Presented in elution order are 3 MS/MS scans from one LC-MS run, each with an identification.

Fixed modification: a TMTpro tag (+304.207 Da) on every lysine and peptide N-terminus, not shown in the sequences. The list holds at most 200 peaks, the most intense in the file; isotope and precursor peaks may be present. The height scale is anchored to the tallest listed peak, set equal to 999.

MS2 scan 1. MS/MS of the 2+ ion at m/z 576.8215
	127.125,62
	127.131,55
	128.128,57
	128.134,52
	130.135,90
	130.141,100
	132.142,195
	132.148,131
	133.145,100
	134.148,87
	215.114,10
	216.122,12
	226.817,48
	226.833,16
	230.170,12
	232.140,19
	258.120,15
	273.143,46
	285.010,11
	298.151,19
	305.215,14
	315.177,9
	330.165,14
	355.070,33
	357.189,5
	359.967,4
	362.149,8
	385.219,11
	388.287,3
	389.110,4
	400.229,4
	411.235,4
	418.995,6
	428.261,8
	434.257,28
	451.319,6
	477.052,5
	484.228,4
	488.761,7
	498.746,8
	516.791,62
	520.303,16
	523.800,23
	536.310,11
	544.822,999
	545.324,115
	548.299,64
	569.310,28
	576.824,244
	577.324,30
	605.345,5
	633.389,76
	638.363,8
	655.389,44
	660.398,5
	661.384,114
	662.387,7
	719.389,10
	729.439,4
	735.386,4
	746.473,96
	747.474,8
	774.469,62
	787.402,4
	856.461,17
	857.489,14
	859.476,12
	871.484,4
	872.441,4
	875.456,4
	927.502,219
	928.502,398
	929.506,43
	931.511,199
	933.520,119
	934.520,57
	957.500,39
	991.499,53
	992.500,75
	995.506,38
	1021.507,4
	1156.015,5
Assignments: y2 = 232.140, y5 = 605.345, y6 = 719.389, b1 = 434.257, b2 = 548.299, b3 = 661.384, b4 = 774.469, y2-NH3 = 215.114, y3-CH4SO = 315.177, y3-NH3 = 362.149, y4-CH4SO = 428.261, y6-CH4SO = 655.389, a2 = 520.303, a3 = 633.389, a4 = 746.473, precursor-CH4SO 2+ = 544.822, precursor 2+ = 576.824, intact tag = 305.215, tag reporter = 127.125, tag reporter = 127.131, tag reporter = 128.128, tag reporter = 128.134, tag reporter = 130.135, tag reporter = 130.141, tag reporter = 132.142, tag reporter = 132.148, tag reporter = 133.145, tag reporter = 134.148, precursor-CH4SO 2+ iso1 = 545.324, precursor 2+ iso1 = 577.324, b3 iso1 = 662.387, a4 iso1 = 747.474
Interpretation: ENIIM[+15.9949]GR - fairly high
Modified residues: oxidation on M5
Precursor mass error: -0.8 ppm
Organism: Bdellovibrio bacteriovorus
Precursor neutral mass: 1151.628 Da

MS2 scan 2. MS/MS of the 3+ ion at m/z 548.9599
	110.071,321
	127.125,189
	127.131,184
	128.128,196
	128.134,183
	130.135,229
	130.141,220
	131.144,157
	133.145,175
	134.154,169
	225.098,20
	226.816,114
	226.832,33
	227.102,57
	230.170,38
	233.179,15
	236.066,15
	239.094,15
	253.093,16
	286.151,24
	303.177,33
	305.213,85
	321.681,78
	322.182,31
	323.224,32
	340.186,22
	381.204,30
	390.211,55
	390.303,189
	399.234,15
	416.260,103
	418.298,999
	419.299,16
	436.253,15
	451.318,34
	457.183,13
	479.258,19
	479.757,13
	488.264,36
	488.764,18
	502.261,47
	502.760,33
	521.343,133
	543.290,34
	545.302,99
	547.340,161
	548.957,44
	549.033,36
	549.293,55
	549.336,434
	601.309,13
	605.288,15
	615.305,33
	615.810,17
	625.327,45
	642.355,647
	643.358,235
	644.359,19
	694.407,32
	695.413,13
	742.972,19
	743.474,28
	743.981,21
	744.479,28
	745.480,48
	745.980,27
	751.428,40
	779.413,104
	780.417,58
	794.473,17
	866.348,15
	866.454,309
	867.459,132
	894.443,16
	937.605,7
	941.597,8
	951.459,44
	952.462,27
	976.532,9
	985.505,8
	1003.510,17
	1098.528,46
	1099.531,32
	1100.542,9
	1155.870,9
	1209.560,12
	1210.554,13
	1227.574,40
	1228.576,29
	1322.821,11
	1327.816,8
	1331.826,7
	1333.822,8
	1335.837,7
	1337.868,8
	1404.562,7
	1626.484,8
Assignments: y2 = 303.177, y3 = 416.260, y4 = 545.302, y5 = 642.355, y5 2+ = 321.681, y6 = 779.413, y6 2+ = 390.211, y7 = 894.443, y8 = 951.459, y9 = 1098.528, y10 = 1227.574, b1 = 418.298, b2 = 547.340, b3 = 694.407, b4 = 751.428, b5 = 866.454, b6 = 1003.510, b6 2+ = 502.261, b8 2+ = 615.305, y2-NH3 = 286.151, y3-NH3 = 399.234, y5-NH3 = 625.327, y6-H2O 2+ = 381.204, y10-H2O = 1209.560, y10-NH3 = 1210.554, y10-H2O 2+ = 605.288, b6-H2O = 985.505, a1 = 390.303, precursor 3+ = 548.957, internal DH-CO = 225.098, internal PE = 227.102, internal DH = 253.093, internal PEI = 340.186, internal FGDH = 457.183, immonium H = 110.071, intact tag = 305.213, tag reporter = 127.125, tag reporter = 127.131, tag reporter = 128.128, tag reporter = 128.134, tag reporter = 130.135, tag reporter = 130.141, tag reporter = 131.144, tag reporter = 133.145, tag reporter = 134.154, y5 2+ iso1 = 322.182, b1 iso1 = 419.299, b6 2+ iso1 = 502.760, precursor 3+ iso1 = 549.293, b8 2+ iso1 = 615.810, y5 iso1 = 643.358, y5 iso2 = 644.359, b3 iso1 = 695.413, y6 iso1 = 780.417, b5 iso1 = 867.459, y8 iso1 = 952.462, y9 iso1 = 1099.531, y9 iso2 = 1100.542, y10 iso1 = 1228.576
Interpretation: LEFGDHPEIQR - high
Modified residues: only the fixed ones
Precursor mass error: -0.8 ppm
Organism: Bdellovibrio bacteriovorus
Precursor neutral mass: 1643.858 Da

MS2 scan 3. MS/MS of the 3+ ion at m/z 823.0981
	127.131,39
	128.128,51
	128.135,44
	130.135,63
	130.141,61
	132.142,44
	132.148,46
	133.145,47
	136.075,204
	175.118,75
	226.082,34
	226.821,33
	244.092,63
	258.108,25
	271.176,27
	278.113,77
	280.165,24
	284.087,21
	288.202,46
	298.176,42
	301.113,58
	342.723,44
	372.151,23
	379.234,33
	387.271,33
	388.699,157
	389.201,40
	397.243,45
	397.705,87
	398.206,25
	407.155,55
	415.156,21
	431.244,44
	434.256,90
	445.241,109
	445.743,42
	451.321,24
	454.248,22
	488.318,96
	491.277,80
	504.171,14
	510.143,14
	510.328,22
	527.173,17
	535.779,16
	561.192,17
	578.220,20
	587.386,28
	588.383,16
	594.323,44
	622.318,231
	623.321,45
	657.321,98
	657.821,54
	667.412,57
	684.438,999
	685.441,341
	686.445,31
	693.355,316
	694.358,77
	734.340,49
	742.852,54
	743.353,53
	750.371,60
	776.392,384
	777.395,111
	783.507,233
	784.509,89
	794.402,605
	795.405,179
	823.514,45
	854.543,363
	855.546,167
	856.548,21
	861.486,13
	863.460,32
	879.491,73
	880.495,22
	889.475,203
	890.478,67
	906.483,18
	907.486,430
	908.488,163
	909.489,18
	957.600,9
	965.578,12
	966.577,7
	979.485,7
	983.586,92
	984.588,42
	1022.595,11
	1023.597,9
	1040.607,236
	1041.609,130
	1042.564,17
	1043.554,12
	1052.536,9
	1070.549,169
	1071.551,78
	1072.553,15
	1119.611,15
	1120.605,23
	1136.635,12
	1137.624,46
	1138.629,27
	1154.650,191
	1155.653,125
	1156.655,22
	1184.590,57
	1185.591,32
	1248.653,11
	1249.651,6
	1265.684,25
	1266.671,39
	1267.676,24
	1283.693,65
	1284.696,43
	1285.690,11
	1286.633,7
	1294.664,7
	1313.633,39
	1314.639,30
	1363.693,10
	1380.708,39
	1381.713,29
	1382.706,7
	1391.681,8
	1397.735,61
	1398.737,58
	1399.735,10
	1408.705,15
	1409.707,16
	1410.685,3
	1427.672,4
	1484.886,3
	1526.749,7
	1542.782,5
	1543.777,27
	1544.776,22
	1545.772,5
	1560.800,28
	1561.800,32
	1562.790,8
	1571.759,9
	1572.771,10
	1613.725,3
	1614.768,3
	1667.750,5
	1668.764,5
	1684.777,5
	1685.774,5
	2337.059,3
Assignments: y1 = 175.118, y2 = 288.202, y3 = 387.271, y4 = 488.318, y5 = 587.386, y6 = 684.438, y6 2+ = 342.723, y7 = 783.507, y8 = 854.543, y9 = 983.586, y10 = 1040.607, y11 = 1154.650, y12 = 1283.693, y13 = 1397.735, y14 = 1560.800, b1 = 434.256, b2 = 491.277, b3 = 622.318, b4 = 693.355, b5 = 794.402, b6 = 907.486, b7 = 1070.549, b8 = 1184.590, b9 = 1313.633, b10 = 1427.672, b13 = 1684.777, y2-NH3 = 271.176, y6-NH3 = 667.412, y9-H2O = 965.578, y10-H2O = 1022.595, y11-H2O = 1136.635, y11-NH3 = 1137.624, y12-H2O = 1265.684, y12-NH3 = 1266.671, y13-NH3 = 1380.708, y14-H2O = 1542.782, y14-NH3 = 1543.777, b5-H2O = 776.392, b6-H2O = 889.475, b7-H2O = 1052.536, b13-NH3 = 1667.750, a3 = 594.323, a6 = 879.491, internal NE-H2O = 226.082, internal NE = 244.092, internal GEA = 258.108, internal YN = 278.113, internal PVT-H2O = 280.165, internal PVT = 298.176, internal ENG = 301.113, internal NGEA = 372.151, internal VPVT = 397.243, internal YNE = 407.155, internal NENG = 415.156, internal PVTVL = 510.328, immonium Y = 136.075, tag reporter = 127.131, tag reporter = 128.128, tag reporter = 128.135, tag reporter = 130.135, tag reporter = 130.141, tag reporter = 132.142, tag reporter = 132.148, tag reporter = 133.145, b3 iso1 = 623.321, y6 iso1 = 685.441, y6 iso2 = 686.445, b4 iso1 = 694.358, b5-H2O iso1 = 777.395, y7 iso1 = 784.509, b5 iso1 = 795.405, y8 iso1 = 855.546, y8 iso2 = 856.548, a6 iso1 = 880.495, b6-H2O iso1 = 890.478, b6 iso1 = 908.488, b6 iso2 = 909.489, y9-H2O iso1 = 966.577, y9 iso1 = 984.588, y10-H2O iso1 = 1023.597, y10 iso1 = 1041.609, b7 iso1 = 1071.551, b7 iso2 = 1072.553, y11-NH3 iso1 = 1138.629, y11 iso1 = 1155.653, y11 iso2 = 1156.655, b8 iso1 = 1185.591, y12-NH3 iso1 = 1267.676, y12 iso1 = 1284.696, y12 iso2 = 1285.690, b9 iso1 = 1314.639, y13-NH3 iso1 = 1381.713, y13-NH3 iso2 = 1382.706, y13 iso1 = 1398.737, y13 iso2 = 1399.735, y14-NH3 iso1 = 1544.776, y14-NH3 iso2 = 1545.772, y14 iso1 = 1561.800, y14 iso2 = 1562.790, b13-NH3 iso1 = 1668.764, b13 iso1 = 1685.774
Interpretation: EGMATIYNENGEAVPVTVLR - high
Modified residues: only the fixed ones
Precursor mass error: -1.0 ppm
Organism: Bdellovibrio bacteriovorus
Precursor neutral mass: 2466.272 Da

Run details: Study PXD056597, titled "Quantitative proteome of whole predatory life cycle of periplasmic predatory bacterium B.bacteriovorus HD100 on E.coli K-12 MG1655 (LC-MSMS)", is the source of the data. The specimen is from Bdellovibrio bacteriovorus HD100. Sample conditions: strain: HD100 and K-12 MG1655; material: cell pellet; genotype: wild type; medium: Ca/HEPES buffer. Cleaved with trypsin. Instrument: Orbitrap Fusion Lumos.